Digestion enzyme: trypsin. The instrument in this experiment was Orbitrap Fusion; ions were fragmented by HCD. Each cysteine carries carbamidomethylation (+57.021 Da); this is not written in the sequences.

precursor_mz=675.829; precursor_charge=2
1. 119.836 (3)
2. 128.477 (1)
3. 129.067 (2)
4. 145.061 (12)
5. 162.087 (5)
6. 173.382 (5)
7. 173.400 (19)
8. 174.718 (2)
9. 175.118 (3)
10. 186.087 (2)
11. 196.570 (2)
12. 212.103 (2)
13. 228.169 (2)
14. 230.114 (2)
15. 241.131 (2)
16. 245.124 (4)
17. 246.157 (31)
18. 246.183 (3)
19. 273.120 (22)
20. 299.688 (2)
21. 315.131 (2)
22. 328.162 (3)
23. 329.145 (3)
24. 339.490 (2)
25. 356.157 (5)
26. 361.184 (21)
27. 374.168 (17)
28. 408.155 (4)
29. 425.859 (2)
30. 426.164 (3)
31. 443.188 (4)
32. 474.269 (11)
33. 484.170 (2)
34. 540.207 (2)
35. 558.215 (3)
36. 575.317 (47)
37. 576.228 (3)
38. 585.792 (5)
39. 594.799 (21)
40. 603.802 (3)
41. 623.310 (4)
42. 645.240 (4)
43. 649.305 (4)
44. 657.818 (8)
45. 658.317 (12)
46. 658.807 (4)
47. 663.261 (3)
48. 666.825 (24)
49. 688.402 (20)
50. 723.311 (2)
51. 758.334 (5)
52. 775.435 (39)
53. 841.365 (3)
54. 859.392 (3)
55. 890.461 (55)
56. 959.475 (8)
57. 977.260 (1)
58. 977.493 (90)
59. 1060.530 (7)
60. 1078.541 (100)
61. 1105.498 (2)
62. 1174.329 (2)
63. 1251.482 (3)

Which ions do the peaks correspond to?
b2	145.061
y1	175.118
internal-GQ	186.087
internal-QT-H2O	212.103
internal-QT	230.114
a3	245.124
y2	246.157
b3	273.120
b4-H2O	356.157
y3	361.184
b4	374.168
b5-H2O	443.188
y4	474.269
b6-H2O	558.215
y5	575.317
b6	576.228
y11-H2O^2+	594.799
y11^2+	603.802
y12-H2O^2+	623.310
b7	663.261
p-H2O^2+	666.825
y6	688.402
b8-H2O	758.334
y7	775.435
y8	890.461
y9-H2O	959.475
y9	977.493
y10-H2O	1060.530
y10	1078.541
b11	1105.498

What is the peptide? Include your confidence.
SGQTSDSITIDAR (confident)

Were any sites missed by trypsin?
The peptide contains none.

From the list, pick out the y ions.
y1, y2, y3, y4, y5, y6, y7, y8, y9, y10 and y11.

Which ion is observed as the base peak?
The peak at m/z 1078.541 is y10: the last 10 residues (TSDSITIDAR), charge 1+.

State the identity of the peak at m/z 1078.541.
m/z 1078.541 is due to y10, that is, the last 10 residues (TSDSITIDAR), charge 1+.